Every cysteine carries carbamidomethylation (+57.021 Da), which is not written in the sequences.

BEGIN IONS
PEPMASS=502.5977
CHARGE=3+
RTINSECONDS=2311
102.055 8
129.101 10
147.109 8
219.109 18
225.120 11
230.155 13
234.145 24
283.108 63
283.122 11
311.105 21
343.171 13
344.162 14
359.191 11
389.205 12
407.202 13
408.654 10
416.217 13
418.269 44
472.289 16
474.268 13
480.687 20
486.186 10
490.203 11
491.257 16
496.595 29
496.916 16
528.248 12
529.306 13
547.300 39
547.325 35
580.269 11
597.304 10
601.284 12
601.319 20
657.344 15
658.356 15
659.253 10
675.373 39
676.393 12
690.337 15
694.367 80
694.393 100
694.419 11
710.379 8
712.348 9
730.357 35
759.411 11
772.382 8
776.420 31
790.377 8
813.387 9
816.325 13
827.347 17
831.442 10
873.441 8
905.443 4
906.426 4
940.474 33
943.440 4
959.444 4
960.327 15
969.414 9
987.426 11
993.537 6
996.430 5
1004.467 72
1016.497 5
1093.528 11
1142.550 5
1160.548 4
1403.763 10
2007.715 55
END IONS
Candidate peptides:
1. TKELEETQEALSK, very likely, 90%
Modifications: none
Calculated mass: 1504.7621 Da
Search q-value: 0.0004
Measured neutral mass: 1504.771 Da
Annotation: imm(E) 102.055 | y1-H2O 129.101 | y2 234.145 | b3 359.191 | b7-H2O 2+ 407.202 | y4 418.269 | p-H2O 3+ 496.595 | p-NH3 3+ 496.916 | y5-H2O 529.306 | y5 547.300 | b10 2+ 580.269 | b5 601.319 | y6-H2O 657.344 | y6 675.373 | b6-H2O 712.348 | b6 730.357 | y7 776.420 | b7-H2O 813.387 | y8 905.443 | y9-H2O 1016.497

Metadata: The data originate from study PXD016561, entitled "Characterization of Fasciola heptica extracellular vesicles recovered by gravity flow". The sample was obtained from Fasciola hepatica. Sample details: material: extracellular vesicles from excretory-secretory products; time: adult stage, 5 h culture; extract: gravity flow dialysis isolation. The protease used was trypsin.